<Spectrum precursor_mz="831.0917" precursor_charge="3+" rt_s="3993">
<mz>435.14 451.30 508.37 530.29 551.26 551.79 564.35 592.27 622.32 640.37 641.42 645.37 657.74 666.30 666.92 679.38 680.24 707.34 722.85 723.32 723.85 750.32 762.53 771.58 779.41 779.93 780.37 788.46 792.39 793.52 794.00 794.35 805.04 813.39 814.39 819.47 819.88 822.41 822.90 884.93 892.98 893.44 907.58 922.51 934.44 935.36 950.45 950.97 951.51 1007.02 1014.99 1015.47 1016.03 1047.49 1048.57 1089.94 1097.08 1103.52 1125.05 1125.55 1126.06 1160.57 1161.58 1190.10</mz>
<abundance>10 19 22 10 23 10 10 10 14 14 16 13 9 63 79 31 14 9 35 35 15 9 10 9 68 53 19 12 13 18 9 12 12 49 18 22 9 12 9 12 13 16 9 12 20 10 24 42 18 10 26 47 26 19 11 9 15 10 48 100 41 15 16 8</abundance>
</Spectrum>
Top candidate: IEGYEDQVLITEHGDLGNGK(tmtpro) [very strong, 99%]
Mods: a TMTpro tag on K20 | Share of listed intensity explained: 43% | Source protein: F-actin-capping protein subunit alpha-2 (CAPZA2, P47755) | Position in protein: 67-86 | Measured neutral mass: 2490.253 Da
Peak identities:
| m/z | ion |
|---|---|
| 451.30 | y1 |
| 508.37 | y2 |
| 551.26 | y8^2+ |
| 592.27 | b5 |
| 622.32 | y3 or b11-18^2+ |
| 666.30 | y10^2+ |
| 679.38 | y4 |
| 680.24 | y4 M+1 |
| 707.34 | b6 |
| 723.32 | y11^2+ |
| 779.41 | y12^2+ |
| 792.39 | y5 |
| 892.98 | y14^2+ |
| 907.58 | y6 |
| 934.44 | b8 |
| 935.36 | b8 M+1 |
| 950.97 | y15^2+ |
| 1015.47 | y16^2+ |
| 1047.49 | b9 |
| 1048.57 | b9 M+1 |
| 1125.55 | y18^2+ |
| 1160.57 | b10 |

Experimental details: The sample under study is from Homo sapiens. Chemical proteomic (activity-based protein profiling) study of bicyclopyrrolidine acrylamide stereoprobes to find proteins they engage stereoselectively in human cancer cells, leading to a TRMT112 ligand that acts only in the METTL5 complex. These runs are fractions of one TMT multiplex from protein-directed ABPP in Ramos cells pretreated with non-alkyne competitors or DMSO and then with stereomatched alkyne probes. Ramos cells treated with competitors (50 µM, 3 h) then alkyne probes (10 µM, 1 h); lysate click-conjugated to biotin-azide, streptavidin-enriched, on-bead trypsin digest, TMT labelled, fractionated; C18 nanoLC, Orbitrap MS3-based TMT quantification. Experimental condition: strain: Ramos; material: cells; extract: streptavidin enrichment of probe-labelled proteins (protein-directed ABPP); method: TMT multiplex, MS3, Orbitrap; multiplexed conditions: DMSO or competitors FWG-1A, FWG-1B, FWG-2A, FWG-2B (50 µM, 3 h) followed by alkyne probes FWG-3A, FWG-3B, FWG-4A, FWG-4B (10 µM, 1 h); fraction: 04. Protease used: trypsin. The spectra were recorded with CID fragmentation. MS2 resolution: low (0.5 m/z tolerance).